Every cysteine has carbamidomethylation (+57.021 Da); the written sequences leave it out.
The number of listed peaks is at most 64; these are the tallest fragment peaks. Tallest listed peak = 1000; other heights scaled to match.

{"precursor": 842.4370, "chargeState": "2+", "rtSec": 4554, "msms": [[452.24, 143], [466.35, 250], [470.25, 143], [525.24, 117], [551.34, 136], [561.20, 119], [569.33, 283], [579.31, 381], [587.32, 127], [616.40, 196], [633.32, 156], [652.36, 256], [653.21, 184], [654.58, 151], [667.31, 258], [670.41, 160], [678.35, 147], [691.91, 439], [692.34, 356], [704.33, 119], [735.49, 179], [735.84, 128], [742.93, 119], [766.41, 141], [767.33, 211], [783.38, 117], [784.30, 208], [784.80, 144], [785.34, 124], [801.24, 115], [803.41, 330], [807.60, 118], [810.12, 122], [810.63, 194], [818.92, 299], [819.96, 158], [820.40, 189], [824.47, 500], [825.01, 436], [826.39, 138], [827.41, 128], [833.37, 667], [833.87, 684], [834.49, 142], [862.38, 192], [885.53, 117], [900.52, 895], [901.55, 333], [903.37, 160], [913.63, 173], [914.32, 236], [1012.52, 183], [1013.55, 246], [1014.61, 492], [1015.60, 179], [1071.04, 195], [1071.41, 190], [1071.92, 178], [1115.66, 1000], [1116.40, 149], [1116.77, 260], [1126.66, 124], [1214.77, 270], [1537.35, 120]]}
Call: VDSPAVTNPELTEAIK
Confidence: confident, 99%
Modified residues: none
Precursor mass error: -7.9 ppm
Cleavages seen: 7 of 15
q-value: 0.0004
Measured neutral mass: 1682.859 Da
Residues the ladder does not order: V1-D2, P4-A5, E10-K16
What each peak is: 452.24 is b5-18, 470.25 is b5, 551.34 is b6-18, 569.33 is b6, 652.36 is b7-18, 670.41 is b7, 691.91 is y13(2+), 735.49 is y14(2+), 766.41 is b8-18, 767.33 is b8-17, 803.41 is y7, 833.87 is precursor-18(2+), 900.52 is y8, 901.55 is y8 M+1, 1014.61 is y9, 1015.60 is y9 M+1, 1115.66 is y10, 1214.77 is y11

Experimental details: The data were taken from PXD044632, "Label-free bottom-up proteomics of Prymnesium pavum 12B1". Sample species: Prymnesium parvum. Proteins were subjected to digestion with trypsin. Acquisition details: instrument Orbitrap Fusion, fragmentation CID. Low-resolution MS/MS; allow 0.5 m/z on fragment masses.